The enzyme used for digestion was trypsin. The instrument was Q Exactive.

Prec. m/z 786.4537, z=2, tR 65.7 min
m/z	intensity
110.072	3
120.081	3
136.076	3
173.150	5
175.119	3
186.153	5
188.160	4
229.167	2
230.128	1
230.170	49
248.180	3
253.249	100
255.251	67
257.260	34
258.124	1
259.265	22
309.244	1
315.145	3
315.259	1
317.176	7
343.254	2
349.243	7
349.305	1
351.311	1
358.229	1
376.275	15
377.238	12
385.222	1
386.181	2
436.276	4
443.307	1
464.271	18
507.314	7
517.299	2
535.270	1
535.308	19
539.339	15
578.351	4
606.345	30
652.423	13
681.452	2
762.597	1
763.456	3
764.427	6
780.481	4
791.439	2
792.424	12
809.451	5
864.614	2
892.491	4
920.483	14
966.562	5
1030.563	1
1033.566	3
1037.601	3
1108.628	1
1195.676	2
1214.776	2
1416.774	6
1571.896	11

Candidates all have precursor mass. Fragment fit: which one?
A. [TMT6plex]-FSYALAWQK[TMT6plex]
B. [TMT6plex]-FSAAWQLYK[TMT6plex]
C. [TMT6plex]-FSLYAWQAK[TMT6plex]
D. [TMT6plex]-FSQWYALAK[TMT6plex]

The answer is [TMT6plex]-FSAAWQLYK[TMT6plex], option B. Matches (b and y ions) = 5 for A, 15 for B, 5 for C and 5 for D.

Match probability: 0.99
Ion assignments:
m/z 120.081: immonium F
m/z 136.076: immonium Y
m/z 230.170: intact tag
m/z 349.243: a1+
m/z 376.275: y1+
m/z 377.238: b1+
m/z 386.181: internal AWQ
m/z 436.276: a2+
m/z 464.271: b2+
m/z 507.314: a3+
m/z 517.299: b3-H2O+
m/z 535.308: b3+
m/z 539.339: y2+
m/z 578.351: a4+
m/z 606.345: b4+
m/z 652.423: y3+
m/z 763.456: y4-NH3+
m/z 764.427: a5+
m/z 780.481: y4+
m/z 792.424: b5+
m/z 892.491: a6+
m/z 920.483: b6+
m/z 966.562: y5+
m/z 1033.566: b7+
m/z 1037.601: y6+
m/z 1108.628: y7+
m/z 1195.676: y8+
m/z 1571.896: p+